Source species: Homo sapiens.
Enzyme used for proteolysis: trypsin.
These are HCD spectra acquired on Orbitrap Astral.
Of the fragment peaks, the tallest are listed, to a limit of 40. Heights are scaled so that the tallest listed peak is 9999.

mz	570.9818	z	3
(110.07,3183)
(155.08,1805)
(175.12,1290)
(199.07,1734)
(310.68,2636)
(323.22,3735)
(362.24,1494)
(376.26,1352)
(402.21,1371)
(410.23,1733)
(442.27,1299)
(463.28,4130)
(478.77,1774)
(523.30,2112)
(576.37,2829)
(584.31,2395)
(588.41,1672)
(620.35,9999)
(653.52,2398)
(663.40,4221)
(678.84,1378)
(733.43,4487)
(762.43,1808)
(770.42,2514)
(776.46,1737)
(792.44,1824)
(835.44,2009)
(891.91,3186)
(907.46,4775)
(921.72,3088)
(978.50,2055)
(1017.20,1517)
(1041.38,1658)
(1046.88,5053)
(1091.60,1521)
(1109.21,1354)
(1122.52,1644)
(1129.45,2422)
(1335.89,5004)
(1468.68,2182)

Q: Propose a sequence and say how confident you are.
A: (tmtpro)-GTISEDALPPGPPR
Conf.: near certain

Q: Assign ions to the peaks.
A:
m/z 155.08: internal-PG
m/z 175.12: y1
m/z 310.68: y6^2
m/z 362.24: b1
m/z 463.28: b2
m/z 523.30: y5
m/z 576.37: b3
m/z 620.35: y6
m/z 663.40: b4
m/z 733.43: y7
m/z 792.44: b5
m/z 907.46: b6
m/z 978.50: b7
m/z 1091.60: b8

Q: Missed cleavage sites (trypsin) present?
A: No missed cleavages.

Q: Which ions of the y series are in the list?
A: y1, y5, y6 and y7.

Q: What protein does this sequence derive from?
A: Signal-induced proliferation-associated protein 1 (SIPA1, Q96FS4), residues 275 to 288.